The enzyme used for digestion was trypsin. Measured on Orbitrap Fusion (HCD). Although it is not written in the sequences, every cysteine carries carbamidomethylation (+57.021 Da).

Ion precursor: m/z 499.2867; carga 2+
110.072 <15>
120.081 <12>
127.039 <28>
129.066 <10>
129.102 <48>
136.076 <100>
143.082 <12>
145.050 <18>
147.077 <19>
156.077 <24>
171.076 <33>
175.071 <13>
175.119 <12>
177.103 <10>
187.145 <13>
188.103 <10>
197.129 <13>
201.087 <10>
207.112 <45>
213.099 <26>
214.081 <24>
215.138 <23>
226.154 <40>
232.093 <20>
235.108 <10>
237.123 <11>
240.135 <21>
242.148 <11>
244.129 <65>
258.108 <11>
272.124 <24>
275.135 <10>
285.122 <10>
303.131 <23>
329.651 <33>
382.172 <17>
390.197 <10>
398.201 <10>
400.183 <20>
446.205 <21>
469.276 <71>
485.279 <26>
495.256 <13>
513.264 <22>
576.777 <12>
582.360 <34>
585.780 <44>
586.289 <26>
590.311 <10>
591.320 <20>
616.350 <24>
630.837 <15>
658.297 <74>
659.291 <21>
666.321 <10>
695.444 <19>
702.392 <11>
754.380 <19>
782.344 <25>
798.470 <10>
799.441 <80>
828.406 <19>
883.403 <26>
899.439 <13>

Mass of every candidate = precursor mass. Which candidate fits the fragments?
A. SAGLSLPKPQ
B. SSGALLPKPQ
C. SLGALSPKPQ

B
Match counts for b and y ions: 4 for A, 8 for B and 3 for C.

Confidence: 99%
Fragment assignments: 147.08 y1, 244.13 y2, 469.28 y4, 582.36 y5, 695.44 y6, 175.07 b2, 232.09 b3, 303.13 b4, 129.07 y1-H2O, 214.08 b3-H2O, 285.12 b4-H2O, 398.20 b5-H2O, 275.14 a4, 242.15 int GAL